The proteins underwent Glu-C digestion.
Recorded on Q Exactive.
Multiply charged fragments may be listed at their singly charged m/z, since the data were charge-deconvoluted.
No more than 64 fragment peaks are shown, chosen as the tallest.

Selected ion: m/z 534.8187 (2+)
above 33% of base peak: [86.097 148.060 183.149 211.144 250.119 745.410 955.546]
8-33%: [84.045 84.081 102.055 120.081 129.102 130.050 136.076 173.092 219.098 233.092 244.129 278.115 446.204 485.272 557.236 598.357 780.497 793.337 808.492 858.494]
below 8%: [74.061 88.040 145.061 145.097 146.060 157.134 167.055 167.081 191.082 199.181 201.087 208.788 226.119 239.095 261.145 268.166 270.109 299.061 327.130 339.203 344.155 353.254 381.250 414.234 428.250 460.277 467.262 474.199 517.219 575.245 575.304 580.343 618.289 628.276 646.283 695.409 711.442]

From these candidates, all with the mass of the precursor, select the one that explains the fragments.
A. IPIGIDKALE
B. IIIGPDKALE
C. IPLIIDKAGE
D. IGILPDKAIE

The answer is A.

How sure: very high
Assignments:
86.097,immonium L/I
148.060,y(1)
183.149,a(2)
955.546,y(9)
211.144,b(2)
745.410,y(7)
130.050,y(1)-H2O
84.045,immonium E-H2O
102.055,immonium E
808.492,b(8)
858.494,y(8)
780.497,a(8)
244.129,int DK
84.081,immonium K-NH3
261.145,y(2)
575.304,y(5)
460.277,y(4)
268.166,int PIG
381.250,b(4)
353.254,a(4)
428.250,int IDKA
88.040,immonium D
414.234,int GIDK